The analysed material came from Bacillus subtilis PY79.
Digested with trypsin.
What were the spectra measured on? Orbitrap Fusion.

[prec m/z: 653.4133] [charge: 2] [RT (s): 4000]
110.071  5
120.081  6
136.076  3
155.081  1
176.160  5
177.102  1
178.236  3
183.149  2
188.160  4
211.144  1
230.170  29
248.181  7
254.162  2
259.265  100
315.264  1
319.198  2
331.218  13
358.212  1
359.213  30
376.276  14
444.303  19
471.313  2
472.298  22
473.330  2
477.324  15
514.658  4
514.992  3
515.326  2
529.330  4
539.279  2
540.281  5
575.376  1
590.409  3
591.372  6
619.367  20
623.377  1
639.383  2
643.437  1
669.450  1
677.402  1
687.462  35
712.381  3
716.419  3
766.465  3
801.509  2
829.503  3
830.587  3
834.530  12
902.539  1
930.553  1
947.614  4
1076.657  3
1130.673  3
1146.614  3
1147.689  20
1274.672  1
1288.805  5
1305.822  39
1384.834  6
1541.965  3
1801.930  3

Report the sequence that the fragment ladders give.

At charge 2+, a precursor m/z of 653.4133 gives a neutral mass of 1304.812 Da.

Reading the y ions from the C-terminus, with water plus a proton (19.018) as the start:
y1 376.276: +357.258 = K(+229.16)
y2 477.324: +101.048 = T
y3 590.409: +113.085 = L/I
y4 687.462: +97.053 = P
y5 834.530: +147.068 = F
y6 947.614: +113.084 = L/I
Subtract the last y ion from the whole peptide (MH+): 358.21 = E with the terminal +229.16

b ladder, starting at 1.007 for a proton, read from the N-terminus:
b1 359.213: +358.206 = E with the terminal +229.16
b2 472.298: +113.085 = L/I
b3 619.367: +147.069 = F
b4 716.419: +97.052 = P
b5 829.503: +113.084 = L/I
b6 930.553: +101.050 = T
What is left from the last b ion to MH+ less water: 357.26 = K(+229.16)

The peptide matched here is (+229.16)-EIFPITK(+229.16); its mass is calculated as 1304.811 Da. Note that the steps do not separate L from I.

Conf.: 99%
Peak identities: 120.081 = immonium F; 183.149 = internal PI-CO; 211.144 = internal PI; 230.170 = intact tag; 331.218 = a1; 358.212 = internal IFP; 359.213 = b1; 376.276 = y1; 444.303 = a2; 472.298 = b2; 477.324 = y2; 590.409 = y3; 591.372 = a3; 619.367 = b3; 669.450 = y4-H2O; 687.462 = y4; 716.419 = b4; 801.509 = a5; 829.503 = b5; 834.530 = y5; 930.553 = b6; 947.614 = y6; 1305.822 = precursor